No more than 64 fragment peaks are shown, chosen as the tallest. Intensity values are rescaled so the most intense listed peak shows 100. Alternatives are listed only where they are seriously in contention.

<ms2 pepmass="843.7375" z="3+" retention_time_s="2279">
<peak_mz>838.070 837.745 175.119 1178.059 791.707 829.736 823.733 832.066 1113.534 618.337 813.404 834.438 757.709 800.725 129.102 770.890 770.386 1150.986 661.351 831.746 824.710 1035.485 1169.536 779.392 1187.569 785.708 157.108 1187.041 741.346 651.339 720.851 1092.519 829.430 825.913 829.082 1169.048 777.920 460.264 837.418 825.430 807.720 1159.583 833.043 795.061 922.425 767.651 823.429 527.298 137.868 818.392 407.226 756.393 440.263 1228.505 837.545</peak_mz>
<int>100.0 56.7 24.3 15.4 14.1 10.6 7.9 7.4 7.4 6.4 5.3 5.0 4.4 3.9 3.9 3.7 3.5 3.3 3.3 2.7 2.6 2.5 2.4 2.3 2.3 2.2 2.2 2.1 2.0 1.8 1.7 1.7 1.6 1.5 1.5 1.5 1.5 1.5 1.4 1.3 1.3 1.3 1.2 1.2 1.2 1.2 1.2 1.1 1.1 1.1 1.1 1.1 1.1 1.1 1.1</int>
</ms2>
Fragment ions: 157.108 y1-H2O, 175.119 y1, 460.264 y3, 651.339 y10++, 741.346 b12++, 757.709 y18+++, 777.920 y12++, 800.725 y19+++, 823.429 y6, 837.745 precursor-H2O+++, 838.070 precursor-NH3+++, 922.425 b15++, 1035.485 b17++, 1113.534 b18++, 1169.048 b19-H2O++, 1169.536 b19-NH3++, 1178.059 b19++, 1228.505 b10
Interpretation: EEC[Carbamidomethyl]EEGQIPRPRPQHPERER, probability 0.50 or something unlisted, probability 0.50

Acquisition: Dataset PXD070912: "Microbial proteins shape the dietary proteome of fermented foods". Experimental condition: material: tempeh; extract: SDS lysate, S-Trap tryptic peptides. Proteolysis: trypsin. Fragmentation: HCD; instrument: Orbitrap Exploris 480.